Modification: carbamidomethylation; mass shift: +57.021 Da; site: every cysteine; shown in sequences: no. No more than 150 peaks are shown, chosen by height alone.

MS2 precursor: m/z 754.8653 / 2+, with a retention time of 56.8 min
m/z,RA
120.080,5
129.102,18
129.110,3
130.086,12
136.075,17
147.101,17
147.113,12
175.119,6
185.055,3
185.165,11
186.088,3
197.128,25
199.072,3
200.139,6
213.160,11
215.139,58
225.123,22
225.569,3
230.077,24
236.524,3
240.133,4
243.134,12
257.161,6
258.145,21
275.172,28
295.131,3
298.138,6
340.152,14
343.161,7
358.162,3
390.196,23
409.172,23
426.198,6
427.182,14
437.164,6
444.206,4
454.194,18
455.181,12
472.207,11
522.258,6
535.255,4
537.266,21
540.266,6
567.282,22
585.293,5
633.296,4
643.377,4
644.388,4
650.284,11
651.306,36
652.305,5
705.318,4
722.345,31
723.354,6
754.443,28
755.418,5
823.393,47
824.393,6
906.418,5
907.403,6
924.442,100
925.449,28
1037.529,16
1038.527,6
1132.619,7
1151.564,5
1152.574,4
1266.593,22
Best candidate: ELDNLTTANFDQK (prob. 0.99)
Modifications: none | Theoretical neutral mass: 1507.7155 Da | Mass error: +0.4 ppm | Bond coverage: 11 of 12 | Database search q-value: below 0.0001 | Taxon: Solanum lycopersicum | Measured neutral mass: 1507.716 Da | Order not fixed by the main ion series: E1-L2
Explained peaks: 147.11 -> y1+, 275.17 -> y2+, 390.20 -> y3+, 537.27 -> y4+, 651.31 -> y5+, 722.35 -> y6+, 823.39 -> y7+, 924.44 -> y8+, 1037.53 -> y9+, 1151.56 -> y10+, 1266.59 -> y11+, 243.13 -> b2+, 358.16 -> b3+, 472.21 -> b4+, 585.29 -> b5+, 129.10 -> y1-H2O+, 130.09 -> y1-NH3+, 257.16 -> y2-H2O+, 258.15 -> y2-NH3+, 633.30 -> y5-H2O+, 705.32 -> y6-NH3+, 906.42 -> y8-H2O+, 907.40 -> y8-NH3+, 225.12 -> b2-H2O+, 340.15 -> b3-H2O+, 454.19 -> b4-H2O+, 455.18 -> b4-NH3+, 567.28 -> b5-H2O+, 215.14 -> a2+, 444.21 -> a4+, 186.09 -> int. AN, 230.08 -> int. DN, 343.16 -> int. LDN, 120.08 -> immonium F, 652.31 -> y5+ 13C, 723.35 -> y6+ 13C, 824.39 -> y7+ 13C, 925.45 -> y8+ 13C, 1038.53 -> y9+ 13C, 1152.57 -> y10+ 13C

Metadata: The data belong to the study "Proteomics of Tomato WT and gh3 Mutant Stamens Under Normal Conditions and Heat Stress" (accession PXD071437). This sample is of Solanum lycopersicum origin. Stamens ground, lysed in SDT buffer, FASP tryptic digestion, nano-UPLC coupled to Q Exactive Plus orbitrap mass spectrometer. Experimental condition: strain: Micro-Tom; material: stamens from 10 mm floral buds. The protease here was trypsin.